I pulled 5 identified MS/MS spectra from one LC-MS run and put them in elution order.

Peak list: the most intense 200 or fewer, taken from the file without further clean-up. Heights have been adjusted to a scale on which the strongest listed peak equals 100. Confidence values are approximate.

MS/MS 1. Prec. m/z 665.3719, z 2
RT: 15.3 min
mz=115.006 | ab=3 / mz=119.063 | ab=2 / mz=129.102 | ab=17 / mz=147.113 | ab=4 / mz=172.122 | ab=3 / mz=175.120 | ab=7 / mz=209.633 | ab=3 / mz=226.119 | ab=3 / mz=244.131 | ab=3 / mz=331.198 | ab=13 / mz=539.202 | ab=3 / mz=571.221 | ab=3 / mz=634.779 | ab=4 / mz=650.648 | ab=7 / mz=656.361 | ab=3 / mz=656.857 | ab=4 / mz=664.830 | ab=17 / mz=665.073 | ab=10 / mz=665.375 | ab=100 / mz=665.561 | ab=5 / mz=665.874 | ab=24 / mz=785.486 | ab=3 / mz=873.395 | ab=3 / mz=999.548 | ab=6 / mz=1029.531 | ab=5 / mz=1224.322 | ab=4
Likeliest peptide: KDEATLK[+114.0429]VPSK
P(correct): 0.90
Explained peaks: 129.102 (y1-H2O), 147.113 (y1), 226.119 (b2-H2O), 244.131 (b2), 331.198 (y3), 656.857 (prec-NH3++), 665.375 (prec++), 665.874 (prec++ isotope), 785.486 (y6), 999.548 (b8)

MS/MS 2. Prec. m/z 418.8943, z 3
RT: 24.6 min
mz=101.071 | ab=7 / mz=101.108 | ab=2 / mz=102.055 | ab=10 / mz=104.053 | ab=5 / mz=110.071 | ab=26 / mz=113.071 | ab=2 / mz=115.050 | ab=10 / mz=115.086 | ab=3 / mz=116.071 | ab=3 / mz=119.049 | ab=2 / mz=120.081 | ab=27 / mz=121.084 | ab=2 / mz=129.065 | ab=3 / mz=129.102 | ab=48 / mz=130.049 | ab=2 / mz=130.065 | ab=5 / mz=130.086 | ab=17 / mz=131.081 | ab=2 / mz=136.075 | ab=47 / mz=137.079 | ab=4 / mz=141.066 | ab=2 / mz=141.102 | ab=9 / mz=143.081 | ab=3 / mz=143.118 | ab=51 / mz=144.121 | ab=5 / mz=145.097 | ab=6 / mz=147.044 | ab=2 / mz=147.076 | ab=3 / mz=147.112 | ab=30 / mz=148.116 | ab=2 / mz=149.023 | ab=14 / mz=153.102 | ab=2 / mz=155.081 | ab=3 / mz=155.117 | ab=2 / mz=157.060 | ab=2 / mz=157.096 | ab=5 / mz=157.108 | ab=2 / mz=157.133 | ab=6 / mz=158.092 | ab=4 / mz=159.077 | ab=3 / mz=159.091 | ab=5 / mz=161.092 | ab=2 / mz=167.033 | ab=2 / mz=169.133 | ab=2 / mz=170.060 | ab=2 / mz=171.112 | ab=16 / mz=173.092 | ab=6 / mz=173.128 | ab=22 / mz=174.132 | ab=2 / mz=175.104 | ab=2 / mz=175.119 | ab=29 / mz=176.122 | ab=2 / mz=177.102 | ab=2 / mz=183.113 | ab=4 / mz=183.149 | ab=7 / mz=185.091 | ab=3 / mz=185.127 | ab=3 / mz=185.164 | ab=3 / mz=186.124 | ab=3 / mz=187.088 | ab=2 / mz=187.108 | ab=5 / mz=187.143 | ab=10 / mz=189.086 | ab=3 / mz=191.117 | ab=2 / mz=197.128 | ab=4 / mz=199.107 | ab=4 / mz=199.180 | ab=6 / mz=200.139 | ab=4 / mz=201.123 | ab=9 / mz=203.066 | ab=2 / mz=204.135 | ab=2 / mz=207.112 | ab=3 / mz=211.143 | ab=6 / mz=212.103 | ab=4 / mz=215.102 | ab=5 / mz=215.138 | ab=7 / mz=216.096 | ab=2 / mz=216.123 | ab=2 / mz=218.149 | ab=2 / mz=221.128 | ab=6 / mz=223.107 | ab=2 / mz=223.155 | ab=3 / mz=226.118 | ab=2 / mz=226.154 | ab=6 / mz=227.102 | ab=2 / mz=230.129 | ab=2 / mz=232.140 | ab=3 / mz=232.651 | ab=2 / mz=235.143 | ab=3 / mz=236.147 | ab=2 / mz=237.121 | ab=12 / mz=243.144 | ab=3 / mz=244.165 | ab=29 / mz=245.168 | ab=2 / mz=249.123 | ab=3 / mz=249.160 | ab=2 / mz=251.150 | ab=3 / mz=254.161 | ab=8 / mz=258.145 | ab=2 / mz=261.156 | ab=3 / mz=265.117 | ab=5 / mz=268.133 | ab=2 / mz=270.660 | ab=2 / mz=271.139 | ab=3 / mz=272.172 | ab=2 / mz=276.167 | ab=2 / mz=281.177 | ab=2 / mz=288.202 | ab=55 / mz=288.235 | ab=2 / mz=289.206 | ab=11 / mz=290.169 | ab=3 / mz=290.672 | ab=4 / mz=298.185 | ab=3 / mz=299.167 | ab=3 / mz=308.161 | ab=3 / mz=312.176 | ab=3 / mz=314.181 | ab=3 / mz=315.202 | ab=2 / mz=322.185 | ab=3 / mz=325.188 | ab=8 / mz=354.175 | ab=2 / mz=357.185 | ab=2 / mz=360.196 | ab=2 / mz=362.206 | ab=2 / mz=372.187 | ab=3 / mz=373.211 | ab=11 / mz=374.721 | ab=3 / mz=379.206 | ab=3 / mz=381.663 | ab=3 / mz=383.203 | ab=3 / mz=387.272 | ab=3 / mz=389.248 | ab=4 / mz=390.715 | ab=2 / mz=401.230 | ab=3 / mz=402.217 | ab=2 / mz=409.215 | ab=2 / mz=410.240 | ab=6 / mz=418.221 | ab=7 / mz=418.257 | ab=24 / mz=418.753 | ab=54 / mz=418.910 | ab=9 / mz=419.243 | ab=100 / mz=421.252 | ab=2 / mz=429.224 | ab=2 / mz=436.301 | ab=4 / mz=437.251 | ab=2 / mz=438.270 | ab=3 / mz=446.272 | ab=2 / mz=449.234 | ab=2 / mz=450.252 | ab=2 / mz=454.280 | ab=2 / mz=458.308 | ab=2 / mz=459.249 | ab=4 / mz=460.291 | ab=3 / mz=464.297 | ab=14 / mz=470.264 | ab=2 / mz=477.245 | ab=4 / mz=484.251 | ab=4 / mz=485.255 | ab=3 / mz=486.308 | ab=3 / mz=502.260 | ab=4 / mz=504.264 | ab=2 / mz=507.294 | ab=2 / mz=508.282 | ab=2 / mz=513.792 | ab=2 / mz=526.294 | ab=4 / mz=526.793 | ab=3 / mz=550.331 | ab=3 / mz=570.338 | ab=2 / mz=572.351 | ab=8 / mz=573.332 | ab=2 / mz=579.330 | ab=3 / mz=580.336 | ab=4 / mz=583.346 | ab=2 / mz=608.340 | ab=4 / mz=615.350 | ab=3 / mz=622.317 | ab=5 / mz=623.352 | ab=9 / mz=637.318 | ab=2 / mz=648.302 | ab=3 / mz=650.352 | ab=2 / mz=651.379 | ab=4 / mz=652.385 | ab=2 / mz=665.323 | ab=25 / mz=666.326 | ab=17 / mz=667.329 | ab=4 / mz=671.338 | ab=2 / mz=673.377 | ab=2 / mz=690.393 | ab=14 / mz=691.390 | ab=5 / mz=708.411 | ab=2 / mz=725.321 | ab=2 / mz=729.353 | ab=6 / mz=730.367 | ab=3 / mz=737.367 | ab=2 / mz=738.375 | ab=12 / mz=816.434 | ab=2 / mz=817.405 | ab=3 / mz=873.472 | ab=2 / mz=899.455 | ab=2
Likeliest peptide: NPLLSDEK[+114.0429]PK
P(correct): 0.90
Explained peaks: 101.108 (immonium K), 102.055 (immonium E), 129.102 (y1-H2O), 130.086 (y1-NH3), 147.112 (y1), 148.116 (y1 isotope), 212.103 (b2), 226.154 (y2-H2O), 235.143 (y3-NH3++), 244.165 (y2), 245.168 (y2 isotope), 299.167 (y4-H2O++), 308.161 (b3-NH3), 325.188 (b3), 438.270 (b4), 486.308 (y3), 507.294 (b5-H2O), 508.282 (b5-NH3), 615.350 (y4), 622.317 (b6-H2O), 730.367 (y5), 817.405 (y6)

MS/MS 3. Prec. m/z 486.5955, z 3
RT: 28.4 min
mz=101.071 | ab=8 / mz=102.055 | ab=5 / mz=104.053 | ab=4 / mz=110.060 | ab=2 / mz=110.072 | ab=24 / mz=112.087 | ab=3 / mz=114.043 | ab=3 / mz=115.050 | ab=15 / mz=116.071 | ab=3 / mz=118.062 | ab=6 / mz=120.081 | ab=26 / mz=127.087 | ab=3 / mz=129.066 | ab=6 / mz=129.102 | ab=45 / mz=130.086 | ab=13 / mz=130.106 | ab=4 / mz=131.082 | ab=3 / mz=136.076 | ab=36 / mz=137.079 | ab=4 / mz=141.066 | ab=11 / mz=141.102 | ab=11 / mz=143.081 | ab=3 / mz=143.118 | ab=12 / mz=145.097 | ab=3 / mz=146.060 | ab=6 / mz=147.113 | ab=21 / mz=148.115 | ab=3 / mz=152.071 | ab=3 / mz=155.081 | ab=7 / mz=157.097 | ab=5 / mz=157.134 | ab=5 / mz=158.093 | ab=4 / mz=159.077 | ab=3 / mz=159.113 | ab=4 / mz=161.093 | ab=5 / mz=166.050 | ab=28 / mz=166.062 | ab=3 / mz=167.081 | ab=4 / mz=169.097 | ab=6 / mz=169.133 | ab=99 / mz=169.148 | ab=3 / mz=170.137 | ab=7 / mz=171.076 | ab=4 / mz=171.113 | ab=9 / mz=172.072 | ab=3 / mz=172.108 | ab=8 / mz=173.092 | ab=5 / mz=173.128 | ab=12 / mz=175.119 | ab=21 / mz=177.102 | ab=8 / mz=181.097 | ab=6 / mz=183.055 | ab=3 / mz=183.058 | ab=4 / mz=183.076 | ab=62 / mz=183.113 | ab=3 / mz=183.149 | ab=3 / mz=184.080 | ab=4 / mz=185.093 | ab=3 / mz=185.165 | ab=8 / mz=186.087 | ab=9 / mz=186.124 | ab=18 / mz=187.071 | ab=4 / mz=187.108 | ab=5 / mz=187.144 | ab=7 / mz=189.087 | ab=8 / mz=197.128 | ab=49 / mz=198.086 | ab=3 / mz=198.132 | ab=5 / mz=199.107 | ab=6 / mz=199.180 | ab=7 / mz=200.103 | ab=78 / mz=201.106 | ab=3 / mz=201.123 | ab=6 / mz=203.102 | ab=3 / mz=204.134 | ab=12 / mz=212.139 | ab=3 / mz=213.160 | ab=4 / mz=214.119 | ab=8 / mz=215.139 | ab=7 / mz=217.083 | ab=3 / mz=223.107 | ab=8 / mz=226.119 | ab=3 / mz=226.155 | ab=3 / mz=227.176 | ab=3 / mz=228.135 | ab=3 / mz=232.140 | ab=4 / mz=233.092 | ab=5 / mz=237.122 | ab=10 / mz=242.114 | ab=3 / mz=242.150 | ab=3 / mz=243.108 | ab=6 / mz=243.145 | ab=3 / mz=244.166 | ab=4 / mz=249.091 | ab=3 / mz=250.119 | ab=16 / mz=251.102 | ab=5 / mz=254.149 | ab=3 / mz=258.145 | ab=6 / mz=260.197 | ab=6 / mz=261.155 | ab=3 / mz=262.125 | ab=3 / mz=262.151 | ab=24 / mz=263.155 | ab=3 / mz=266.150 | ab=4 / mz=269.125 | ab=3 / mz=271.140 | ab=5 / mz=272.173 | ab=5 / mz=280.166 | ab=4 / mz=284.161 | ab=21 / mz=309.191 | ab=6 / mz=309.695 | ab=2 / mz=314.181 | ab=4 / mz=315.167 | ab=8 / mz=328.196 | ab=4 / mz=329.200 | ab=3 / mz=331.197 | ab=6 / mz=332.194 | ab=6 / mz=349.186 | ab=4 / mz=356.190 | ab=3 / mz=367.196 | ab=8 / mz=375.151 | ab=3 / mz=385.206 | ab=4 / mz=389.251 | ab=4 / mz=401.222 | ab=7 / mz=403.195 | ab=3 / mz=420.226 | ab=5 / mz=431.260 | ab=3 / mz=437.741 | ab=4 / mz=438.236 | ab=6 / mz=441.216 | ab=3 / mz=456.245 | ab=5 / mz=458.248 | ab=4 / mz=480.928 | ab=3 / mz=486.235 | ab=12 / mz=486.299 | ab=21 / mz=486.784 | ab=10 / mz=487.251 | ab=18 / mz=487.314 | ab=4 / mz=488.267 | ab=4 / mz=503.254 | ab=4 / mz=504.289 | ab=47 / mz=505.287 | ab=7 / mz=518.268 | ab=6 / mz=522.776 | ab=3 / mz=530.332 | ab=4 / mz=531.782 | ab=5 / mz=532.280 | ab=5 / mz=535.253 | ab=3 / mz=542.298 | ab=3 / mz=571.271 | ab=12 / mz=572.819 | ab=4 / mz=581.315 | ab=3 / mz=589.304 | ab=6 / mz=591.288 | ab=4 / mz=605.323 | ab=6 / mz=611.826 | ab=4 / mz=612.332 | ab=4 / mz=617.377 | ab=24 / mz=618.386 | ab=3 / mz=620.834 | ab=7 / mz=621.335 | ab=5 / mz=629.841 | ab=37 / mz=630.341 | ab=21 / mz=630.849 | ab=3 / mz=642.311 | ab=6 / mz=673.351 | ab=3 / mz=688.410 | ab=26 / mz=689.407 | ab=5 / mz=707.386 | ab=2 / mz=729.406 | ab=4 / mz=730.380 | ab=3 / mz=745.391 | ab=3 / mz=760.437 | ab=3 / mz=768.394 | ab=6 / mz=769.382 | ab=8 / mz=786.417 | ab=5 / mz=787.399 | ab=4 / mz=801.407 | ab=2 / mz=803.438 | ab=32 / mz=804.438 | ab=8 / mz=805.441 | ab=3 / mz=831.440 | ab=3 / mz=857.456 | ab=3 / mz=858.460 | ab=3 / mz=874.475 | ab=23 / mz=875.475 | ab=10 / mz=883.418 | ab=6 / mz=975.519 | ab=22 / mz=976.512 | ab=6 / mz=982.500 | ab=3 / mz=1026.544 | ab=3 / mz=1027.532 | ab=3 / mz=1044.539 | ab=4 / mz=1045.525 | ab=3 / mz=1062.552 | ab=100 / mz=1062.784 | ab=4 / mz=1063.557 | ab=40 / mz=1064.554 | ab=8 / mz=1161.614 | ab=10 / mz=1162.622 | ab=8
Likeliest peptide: AQPVSTADALK[+114.0429]SR
P(correct): 0.99
Explained peaks: 101.071 (immonium Q), 112.087 (immonium R-NH3), 158.093 (y1-NH3), 172.108 (a2), 175.119 (y1), 183.076 (b2-NH3), 184.080 (b2-NH3 isotope), 200.103 (b2), 201.106 (b2 isotope), 262.151 (y2), 263.155 (y2 isotope), 266.150 (internal PVS-H2O), 284.161 (internal PVS), 309.191 (y4++), 309.695 (y4++ isotope), 375.151 (internal STAD), 385.206 (internal PVST), 437.741 (y7++), 456.245 (internal PVSTA), 488.267 (y8++), 504.289 (y3), 522.776 (y9-H2O++), 531.782 (y9++), 532.280 (y9++ isotope), 571.271 (internal PVSTAD), 581.315 (y10++), 617.377 (y4), 620.834 (y11-H2O++), 621.335 (y11-H2O++ isotope), 629.841 (y11++), 630.341 (y11++ isotope), 688.410 (y5), 786.417 (y6-NH3), 803.438 (y6), 804.438 (y6 isotope), 805.441 (y6 2nd isotope), 874.475 (y7), 875.475 (y7 isotope), 975.519 (y8), 1044.539 (y9-H2O), 1045.525 (y9-NH3), 1062.552 (y9), 1063.557 (y9 isotope), 1064.554 (y9 2nd isotope), 1161.614 (y10), 1162.622 (y10 isotope)

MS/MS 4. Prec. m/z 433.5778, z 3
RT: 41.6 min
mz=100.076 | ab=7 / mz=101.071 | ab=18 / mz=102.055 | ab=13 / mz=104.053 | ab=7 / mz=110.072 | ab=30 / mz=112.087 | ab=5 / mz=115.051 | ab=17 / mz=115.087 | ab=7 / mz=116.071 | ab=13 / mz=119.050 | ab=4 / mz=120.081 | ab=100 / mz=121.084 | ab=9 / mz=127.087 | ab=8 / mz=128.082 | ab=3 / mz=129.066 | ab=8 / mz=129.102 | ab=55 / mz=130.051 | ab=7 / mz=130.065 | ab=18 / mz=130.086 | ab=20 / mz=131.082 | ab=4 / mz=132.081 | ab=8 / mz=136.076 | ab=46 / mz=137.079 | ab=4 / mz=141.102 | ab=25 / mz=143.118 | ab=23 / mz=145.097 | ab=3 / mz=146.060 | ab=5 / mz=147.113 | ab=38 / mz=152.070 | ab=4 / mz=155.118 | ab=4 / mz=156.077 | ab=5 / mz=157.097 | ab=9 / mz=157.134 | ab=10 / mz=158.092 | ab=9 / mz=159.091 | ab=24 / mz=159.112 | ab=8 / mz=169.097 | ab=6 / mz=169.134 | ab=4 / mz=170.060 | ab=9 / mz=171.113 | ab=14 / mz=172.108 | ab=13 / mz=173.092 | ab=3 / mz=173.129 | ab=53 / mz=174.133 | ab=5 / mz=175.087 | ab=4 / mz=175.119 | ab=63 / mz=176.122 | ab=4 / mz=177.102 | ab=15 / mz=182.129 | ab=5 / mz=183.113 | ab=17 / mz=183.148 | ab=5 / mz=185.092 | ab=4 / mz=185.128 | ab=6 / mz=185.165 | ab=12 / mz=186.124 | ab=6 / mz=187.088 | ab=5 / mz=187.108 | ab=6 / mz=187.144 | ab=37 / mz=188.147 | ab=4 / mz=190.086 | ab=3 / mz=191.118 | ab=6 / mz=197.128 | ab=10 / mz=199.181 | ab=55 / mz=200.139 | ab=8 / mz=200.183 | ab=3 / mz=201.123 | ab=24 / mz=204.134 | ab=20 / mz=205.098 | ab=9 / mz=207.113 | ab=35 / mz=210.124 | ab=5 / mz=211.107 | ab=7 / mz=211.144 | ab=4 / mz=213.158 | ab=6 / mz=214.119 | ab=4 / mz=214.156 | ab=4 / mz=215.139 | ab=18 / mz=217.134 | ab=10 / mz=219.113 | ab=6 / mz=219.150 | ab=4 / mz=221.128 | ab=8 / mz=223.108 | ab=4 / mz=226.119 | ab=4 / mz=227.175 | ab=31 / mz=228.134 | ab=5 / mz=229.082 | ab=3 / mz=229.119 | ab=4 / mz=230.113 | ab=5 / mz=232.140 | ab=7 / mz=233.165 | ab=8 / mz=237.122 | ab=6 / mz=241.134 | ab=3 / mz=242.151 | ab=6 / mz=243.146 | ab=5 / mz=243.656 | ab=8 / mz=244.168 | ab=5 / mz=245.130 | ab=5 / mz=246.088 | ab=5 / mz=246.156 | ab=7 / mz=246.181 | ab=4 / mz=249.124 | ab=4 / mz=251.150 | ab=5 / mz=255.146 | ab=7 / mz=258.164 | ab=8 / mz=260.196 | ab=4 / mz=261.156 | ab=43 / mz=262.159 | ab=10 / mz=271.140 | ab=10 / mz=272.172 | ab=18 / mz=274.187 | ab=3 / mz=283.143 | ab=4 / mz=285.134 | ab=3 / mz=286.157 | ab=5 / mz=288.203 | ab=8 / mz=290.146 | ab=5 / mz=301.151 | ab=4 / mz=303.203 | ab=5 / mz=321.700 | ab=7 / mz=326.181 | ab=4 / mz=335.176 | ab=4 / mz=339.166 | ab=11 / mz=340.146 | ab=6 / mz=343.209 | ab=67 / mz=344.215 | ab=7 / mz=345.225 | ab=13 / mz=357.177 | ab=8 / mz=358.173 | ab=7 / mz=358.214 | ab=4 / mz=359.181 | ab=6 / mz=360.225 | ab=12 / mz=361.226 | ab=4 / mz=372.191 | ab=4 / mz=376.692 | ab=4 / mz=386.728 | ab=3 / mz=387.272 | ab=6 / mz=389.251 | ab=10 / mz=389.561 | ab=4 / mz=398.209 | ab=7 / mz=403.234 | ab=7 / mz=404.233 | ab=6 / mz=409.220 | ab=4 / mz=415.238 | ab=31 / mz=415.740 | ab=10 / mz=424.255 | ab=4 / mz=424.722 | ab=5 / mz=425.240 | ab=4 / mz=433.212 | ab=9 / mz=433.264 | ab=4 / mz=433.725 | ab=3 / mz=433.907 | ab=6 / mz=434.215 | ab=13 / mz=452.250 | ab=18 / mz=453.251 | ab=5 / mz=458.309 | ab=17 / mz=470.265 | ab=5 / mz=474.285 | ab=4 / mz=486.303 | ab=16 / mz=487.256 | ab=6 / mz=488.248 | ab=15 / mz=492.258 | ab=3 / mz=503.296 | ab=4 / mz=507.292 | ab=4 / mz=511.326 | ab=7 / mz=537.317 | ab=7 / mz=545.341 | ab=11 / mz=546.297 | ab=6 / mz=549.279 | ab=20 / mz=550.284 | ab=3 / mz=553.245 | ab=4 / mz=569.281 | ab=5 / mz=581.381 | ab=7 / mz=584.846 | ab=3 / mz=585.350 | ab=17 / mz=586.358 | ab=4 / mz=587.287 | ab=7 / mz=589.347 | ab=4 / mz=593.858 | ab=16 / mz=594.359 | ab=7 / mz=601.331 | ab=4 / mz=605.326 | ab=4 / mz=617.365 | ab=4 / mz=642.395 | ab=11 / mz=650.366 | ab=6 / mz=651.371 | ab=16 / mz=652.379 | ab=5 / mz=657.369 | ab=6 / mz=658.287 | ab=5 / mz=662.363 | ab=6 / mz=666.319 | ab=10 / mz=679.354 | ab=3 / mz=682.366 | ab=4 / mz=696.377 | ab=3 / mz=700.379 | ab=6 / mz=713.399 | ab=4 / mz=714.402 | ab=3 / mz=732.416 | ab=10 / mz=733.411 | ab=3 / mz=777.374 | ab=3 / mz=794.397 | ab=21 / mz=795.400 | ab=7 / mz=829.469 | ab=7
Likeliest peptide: QVEIPFK[+114.0429]PAR
P(correct): 0.99
Explained peaks: 101.071 (a1), 102.055 (immonium E), 112.087 (immonium R-NH3), 120.081 (immonium F), 121.084 (immonium F isotope), 158.092 (y1-NH3), 172.108 (y3++), 175.119 (y1), 176.122 (y1 isotope), 200.139 (a2), 210.124 (b2-H2O), 211.107 (b2-NH3), 228.134 (b2), 246.156 (y2), 326.181 (y3-NH3), 339.166 (b3-H2O), 340.146 (b3-NH3), 343.209 (y3), 344.215 (y3 isotope), 357.177 (b3), 358.214 (internal IPF), 415.238 (y6++), 415.740 (y6++ isotope), 452.250 (b4-H2O), 453.251 (b4-H2O isotope), 470.265 (b4), 487.256 (internal EIPF), 585.350 (y4), 586.358 (y4 isotope), 696.377 (b6-H2O), 732.416 (y5), 829.469 (y6)

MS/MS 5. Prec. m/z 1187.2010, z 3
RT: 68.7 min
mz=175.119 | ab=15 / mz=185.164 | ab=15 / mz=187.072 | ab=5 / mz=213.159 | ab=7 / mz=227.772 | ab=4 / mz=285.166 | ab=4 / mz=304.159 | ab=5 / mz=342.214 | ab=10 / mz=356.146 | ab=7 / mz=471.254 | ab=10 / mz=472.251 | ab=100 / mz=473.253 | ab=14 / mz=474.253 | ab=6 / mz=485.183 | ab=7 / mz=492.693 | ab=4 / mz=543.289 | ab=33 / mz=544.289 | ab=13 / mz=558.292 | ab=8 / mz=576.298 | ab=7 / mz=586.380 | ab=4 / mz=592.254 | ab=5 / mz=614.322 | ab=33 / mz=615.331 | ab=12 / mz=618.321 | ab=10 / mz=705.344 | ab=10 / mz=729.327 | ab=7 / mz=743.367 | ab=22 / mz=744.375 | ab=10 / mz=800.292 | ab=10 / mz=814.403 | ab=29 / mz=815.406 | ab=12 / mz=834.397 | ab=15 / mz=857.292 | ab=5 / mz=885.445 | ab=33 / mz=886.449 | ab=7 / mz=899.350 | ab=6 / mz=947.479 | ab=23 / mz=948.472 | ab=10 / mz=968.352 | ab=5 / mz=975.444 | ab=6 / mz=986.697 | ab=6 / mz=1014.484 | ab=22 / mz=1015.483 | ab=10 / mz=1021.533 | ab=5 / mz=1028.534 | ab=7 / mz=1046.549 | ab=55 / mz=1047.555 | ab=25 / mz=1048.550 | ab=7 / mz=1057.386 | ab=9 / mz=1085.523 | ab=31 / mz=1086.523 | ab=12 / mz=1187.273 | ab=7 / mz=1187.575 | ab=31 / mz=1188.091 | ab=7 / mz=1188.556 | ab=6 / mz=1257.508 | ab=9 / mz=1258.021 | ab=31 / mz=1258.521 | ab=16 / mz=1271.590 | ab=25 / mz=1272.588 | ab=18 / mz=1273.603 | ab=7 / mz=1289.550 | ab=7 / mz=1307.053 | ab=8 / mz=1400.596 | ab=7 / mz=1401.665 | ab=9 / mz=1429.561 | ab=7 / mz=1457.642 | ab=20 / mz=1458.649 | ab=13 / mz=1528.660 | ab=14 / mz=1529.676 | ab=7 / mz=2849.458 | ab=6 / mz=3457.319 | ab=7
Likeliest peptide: VIDTFEK[+114.0429]VPEEEEGEGEAGEGEAEAAEAAPAER
P(correct): 0.99
Explained peaks: 175.119 (y1), 185.164 (a2), 187.072 (internal EG), 213.159 (b2), 304.159 (y2), 342.214 (internal K[+114.0429]V), 356.146 (internal PEE), 471.254 (internal EK[+114.0429]V), 472.251 (y4), 473.253 (y4 isotope), 474.253 (y4 2nd isotope), 485.183 (internal PEEE), 543.289 (y5), 544.289 (y5 isotope), 558.292 (b5-H2O), 576.298 (b5), 614.322 (y6), 615.331 (y6 isotope), 618.321 (internal FEK[+114.0429]V), 705.344 (b6), 729.327 (y15++), 743.367 (y7), 744.375 (y7 isotope), 814.403 (y8), 815.406 (y8 isotope), 885.445 (y9), 886.449 (y9 isotope), 947.479 (b7), 1014.484 (y10), 1015.483 (y10 isotope), 1028.534 (b8-H2O), 1046.549 (b8), 1047.555 (b8 isotope), 1048.550 (b8 2nd isotope), 1085.523 (y11), 1086.523 (y11 isotope), 1257.508 (y25++), 1271.590 (y13), 1272.588 (y13 isotope), 1307.053 (y26++), 1400.596 (b26-NH3++), 1401.665 (b11), 1457.642 (y15), 1458.649 (y15 isotope), 1528.660 (y16), 1529.676 (y16 isotope)

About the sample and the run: Species sampled: Arabidopsis thaliana. Arabidopsis seedlings carrying inducible VND7-VP16-GR, vector control, and seiv6 or seiv9 suppressor mutants were treated with dexamethasone or DMSO for 6 h. Ubiquitinated peptides were enriched and profiled to see how VND7 induction changes ubiquitination and how seiv mutations disturb it. The sample: material: seedling; treatment: dexamethasone (DEX); dose: 10 uM; time: 6 h; medium: Murashige and Skoog medium; extract: ubiquitin remnant (K-ε-GG) peptide immunoprecipitation. Proteolysis: trypsin. MS/MS on Q Exactive Plus, fragmentation by HCD.